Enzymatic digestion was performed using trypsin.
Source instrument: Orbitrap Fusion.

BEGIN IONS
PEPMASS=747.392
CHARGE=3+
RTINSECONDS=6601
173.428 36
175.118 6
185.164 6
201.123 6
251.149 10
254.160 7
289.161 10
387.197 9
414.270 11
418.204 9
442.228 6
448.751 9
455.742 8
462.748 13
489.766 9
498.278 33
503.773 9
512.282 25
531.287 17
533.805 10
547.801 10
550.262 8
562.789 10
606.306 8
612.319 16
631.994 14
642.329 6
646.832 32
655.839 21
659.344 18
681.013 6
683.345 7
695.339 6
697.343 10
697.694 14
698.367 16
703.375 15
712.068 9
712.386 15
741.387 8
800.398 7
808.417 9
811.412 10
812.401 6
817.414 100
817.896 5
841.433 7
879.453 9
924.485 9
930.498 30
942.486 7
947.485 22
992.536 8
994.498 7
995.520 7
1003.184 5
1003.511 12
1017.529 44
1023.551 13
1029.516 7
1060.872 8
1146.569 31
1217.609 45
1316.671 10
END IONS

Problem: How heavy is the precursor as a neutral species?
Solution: 2239.154 Da, calculated as (m/z − 1.00728) × 3.

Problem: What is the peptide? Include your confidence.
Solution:
- RPDKDAQLVAESIASQLENR - 99%

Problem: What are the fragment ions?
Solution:
- 817.414: y7
- 1217.609: y11
- 1017.529: y9
- 646.832: b12-18^2+
- 1146.569: y10
- 930.498: y8
- 512.282: b9^2+
- 655.839: b12^2+
- 659.344: y5
- 531.287: y4
- 712.386: b13^2+
- 703.375: b13-18^2+
- 462.748: b8^2+
- 1023.551: b9
- 1316.671: y12
- 289.161: y2
- 811.412: b7
- 547.801: b10^2+
- 418.204: y3
- 503.773: b9-17^2+
- 924.485: b8
- 741.387: p-18^3+
- 254.160: b2
- 800.398: y7-17
- 683.345: b6
- 175.118: y1
- 201.123: int. SI

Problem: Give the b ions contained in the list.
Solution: b2, b6, b7, b8, b9, b10, b12 and b13.

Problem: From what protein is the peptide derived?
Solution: Small ribosomal subunit protein uS3 (rpsC, A0ABV1D8T0, Enterocloster hominis), residues 107 to 126.

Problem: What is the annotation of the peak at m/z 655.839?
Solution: Peak at m/z 655.839, assigned b12^2+: the first 12 residues (RPDKDAQLVAES), charge 2+.